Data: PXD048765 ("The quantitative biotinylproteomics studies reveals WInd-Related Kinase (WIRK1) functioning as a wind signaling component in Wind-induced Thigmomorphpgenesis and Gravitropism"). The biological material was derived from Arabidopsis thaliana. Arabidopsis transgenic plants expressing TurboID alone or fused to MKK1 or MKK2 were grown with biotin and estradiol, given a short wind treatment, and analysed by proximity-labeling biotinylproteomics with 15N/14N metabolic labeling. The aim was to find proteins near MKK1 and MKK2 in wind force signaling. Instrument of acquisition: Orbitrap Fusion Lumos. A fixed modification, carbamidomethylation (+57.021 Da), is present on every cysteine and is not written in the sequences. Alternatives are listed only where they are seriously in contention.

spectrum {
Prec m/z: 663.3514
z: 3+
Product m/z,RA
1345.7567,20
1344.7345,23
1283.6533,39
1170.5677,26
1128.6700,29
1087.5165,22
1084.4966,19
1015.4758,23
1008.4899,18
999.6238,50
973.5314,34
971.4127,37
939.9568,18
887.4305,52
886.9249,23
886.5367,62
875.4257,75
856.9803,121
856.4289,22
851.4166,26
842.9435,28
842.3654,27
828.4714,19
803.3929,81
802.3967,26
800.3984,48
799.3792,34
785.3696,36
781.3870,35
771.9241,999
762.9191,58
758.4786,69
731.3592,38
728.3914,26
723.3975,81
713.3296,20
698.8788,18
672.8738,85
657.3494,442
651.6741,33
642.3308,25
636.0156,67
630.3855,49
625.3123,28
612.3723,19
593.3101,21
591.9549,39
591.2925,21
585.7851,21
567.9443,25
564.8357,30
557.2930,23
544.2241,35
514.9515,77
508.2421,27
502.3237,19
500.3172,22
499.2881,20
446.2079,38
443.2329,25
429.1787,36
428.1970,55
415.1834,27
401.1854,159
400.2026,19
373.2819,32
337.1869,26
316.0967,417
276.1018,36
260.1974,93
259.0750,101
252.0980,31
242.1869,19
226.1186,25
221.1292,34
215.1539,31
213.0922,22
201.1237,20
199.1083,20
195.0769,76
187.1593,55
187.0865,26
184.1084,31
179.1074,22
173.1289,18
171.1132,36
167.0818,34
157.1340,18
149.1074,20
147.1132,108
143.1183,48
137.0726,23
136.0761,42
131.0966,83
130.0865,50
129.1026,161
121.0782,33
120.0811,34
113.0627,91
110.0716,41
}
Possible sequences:
- QM(ox)GLPTSEELQKQEILK (prob. 99%)
Chemical formula: C85H146N22O30S; Mass error: +1.4 ppm; Cleavages seen: 14 of 16; Protein's organism: Arabidopsis thaliana; Observed mass: 1987.032 Da; Order not fixed by the main ion series: Q1-M2, S7-E8
Peak annotations: 129.1026 = y1-H2O | 130.0865 = y1-NH3 | 143.1183 = internal GL-CO | 147.1132 = y1 | 171.1132 = internal GL | 199.1083 = internal PT | 242.1869 = y2-H2O | 259.0750 = b2-NH3 | 260.1974 = y2 | 276.1018 = b2 | 316.0967 = b3-NH3 | 373.2819 = y3 | 415.1834 = internal PTSE | 428.1970 = b4-H2O | 429.1787 = b4-NH3 | 446.2079 = b4 | 499.2881 = internal ELQK | 500.3172 = y8^2 | 502.3237 = y4 | 544.2241 = internal PTSEE | 564.8357 = y9^2 | 612.3723 = y5-H2O | 630.3855 = y5 | 657.3494 = precursor-H2O^3 | 672.8738 = y11^2 | 713.3296 = b7-H2O | 723.3975 = y12^2 | 758.4786 = y6 | 762.9191 = y13-H2O^2 | 771.9241 = y13^2 | 799.3792 = b14-H2O^2 | 828.4714 = y14^2 | 842.3654 = b8-H2O | 856.9803 = y15^2 | 886.5367 = y7 | 971.4127 = b9-H2O | 999.6238 = y8 | 1084.4966 = b10-H2O | 1128.6700 = y9 | 1344.7345 = y11 | 1345.7567 = y11 M+1